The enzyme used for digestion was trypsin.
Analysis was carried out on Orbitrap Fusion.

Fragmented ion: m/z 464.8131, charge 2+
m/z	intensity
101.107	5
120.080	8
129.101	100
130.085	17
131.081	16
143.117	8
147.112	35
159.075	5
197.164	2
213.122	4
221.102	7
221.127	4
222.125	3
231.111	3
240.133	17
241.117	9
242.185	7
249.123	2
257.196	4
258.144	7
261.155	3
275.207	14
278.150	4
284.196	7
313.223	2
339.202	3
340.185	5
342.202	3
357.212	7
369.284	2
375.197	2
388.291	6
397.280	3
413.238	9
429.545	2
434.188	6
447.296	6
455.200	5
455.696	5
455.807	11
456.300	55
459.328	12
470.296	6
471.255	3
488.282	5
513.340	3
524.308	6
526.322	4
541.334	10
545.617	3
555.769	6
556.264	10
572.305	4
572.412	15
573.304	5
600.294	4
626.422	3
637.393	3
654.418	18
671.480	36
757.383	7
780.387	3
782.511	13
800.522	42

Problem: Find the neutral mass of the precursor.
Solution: Mass (neutral) 927.612 Da, computed as (m/z − 1.00728) × 2.

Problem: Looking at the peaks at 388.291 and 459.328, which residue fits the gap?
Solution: Observed 71.037, residue mass 71.037, matched to alanine (A).

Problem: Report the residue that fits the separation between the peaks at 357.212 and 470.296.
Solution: The observed gap, 113.084, agrees with the residue mass of leucine or isoleucine (L/I), 113.084.

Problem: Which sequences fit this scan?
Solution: {"KEVIALKK": "99%"}

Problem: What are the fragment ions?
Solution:
| m/z | ion |
|---|---|
| 101.107 | a1 |
| 129.101 | y1-H2O |
| 130.085 | y1-NH3 |
| 147.112 | y1 |
| 240.133 | b2-H2O |
| 241.117 | b2-NH3 |
| 242.185 | int(LK) |
| 257.196 | y2-H2O |
| 258.144 | b2 |
| 275.207 | y2 |
| 284.196 | int(VIA) |
| 313.223 | int(ALK) |
| 339.202 | b3-H2O |
| 340.185 | b3-NH3 |
| 342.202 | int(EVI) |
| 357.212 | b3 |
| 388.291 | y3 |
| 397.280 | int(VIAL) |
| 413.238 | int(EVIA) |
| 455.807 | precursor-H2O++ |
| 456.300 | precursor-NH3++ |
| 459.328 | y4 |
| 470.296 | b4 |
| 513.340 | a5 |
| 524.308 | b5-NH3 |
| 541.334 | b5 |
| 572.412 | y5 |
| 626.422 | a6 |
| 637.393 | b6-NH3 |
| 654.418 | b6 |
| 671.480 | y6 |
| 782.511 | b7 |
| 800.522 | y7 |

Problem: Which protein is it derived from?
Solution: Small ribosomal subunit protein uS2 (rpsB, C0D9G4, [Clostridium] asparagiforme), residues 33 to 40.

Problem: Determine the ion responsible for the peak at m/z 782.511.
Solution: That's b7 at m/z 782.511, in other words the first 7 residues (KEVIALK), charge 1+.